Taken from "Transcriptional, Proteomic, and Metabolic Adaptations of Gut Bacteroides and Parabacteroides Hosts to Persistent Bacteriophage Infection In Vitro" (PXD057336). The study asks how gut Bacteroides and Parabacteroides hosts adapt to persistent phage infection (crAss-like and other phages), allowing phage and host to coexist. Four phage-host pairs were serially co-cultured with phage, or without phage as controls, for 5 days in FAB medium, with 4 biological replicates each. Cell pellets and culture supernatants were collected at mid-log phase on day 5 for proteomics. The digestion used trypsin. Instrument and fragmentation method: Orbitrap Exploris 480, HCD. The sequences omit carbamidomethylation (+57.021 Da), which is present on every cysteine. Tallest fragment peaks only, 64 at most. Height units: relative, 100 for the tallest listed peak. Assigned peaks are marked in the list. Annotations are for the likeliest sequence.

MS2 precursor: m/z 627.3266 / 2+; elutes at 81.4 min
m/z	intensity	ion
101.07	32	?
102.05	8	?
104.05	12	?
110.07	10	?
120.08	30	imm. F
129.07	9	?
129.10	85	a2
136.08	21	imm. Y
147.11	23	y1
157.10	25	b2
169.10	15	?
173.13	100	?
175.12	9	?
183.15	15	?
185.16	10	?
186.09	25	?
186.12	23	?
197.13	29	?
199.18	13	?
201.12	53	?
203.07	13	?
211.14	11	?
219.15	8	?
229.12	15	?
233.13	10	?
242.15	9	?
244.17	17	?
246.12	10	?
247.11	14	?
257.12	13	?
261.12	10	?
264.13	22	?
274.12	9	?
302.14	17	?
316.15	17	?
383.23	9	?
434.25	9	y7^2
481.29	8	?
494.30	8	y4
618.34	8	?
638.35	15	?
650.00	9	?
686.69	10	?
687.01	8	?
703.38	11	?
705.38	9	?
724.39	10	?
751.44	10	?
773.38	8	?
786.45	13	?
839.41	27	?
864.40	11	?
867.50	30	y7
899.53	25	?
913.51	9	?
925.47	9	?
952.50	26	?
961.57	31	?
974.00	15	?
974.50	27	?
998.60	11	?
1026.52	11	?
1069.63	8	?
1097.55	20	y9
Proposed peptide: GVDDPLYFTVK
Confidence in the match: 0.90
Mods: none | Chemical formula: C59H88N12O18 | Share of listed intensity explained: 22% | Bond coverage: 4 of 10 | Measured neutral mass: 1252.639 Da